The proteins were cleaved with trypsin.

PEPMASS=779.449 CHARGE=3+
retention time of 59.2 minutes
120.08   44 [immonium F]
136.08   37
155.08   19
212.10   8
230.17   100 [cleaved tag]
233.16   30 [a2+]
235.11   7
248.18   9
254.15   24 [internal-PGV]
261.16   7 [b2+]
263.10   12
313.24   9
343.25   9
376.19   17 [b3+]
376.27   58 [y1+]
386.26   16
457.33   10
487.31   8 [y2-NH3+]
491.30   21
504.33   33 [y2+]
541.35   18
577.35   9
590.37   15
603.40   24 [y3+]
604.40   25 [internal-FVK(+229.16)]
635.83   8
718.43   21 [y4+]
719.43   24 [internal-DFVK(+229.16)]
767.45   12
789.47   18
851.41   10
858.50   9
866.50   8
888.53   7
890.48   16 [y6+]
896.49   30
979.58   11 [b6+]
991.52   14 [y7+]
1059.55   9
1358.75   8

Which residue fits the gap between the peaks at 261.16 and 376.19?
The spacing of 115.03 matches aspartate (D), whose residue mass is 115.03.

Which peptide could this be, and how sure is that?
* IFDFVK(+229.16)PGVITGDDVQK(+229.16) [99%]

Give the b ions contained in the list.
b2, b3 and b6.

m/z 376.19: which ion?
What appears at m/z 376.19 is b3+, namely the first 3 residues (IFD), charge 1+.

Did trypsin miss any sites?
Zero.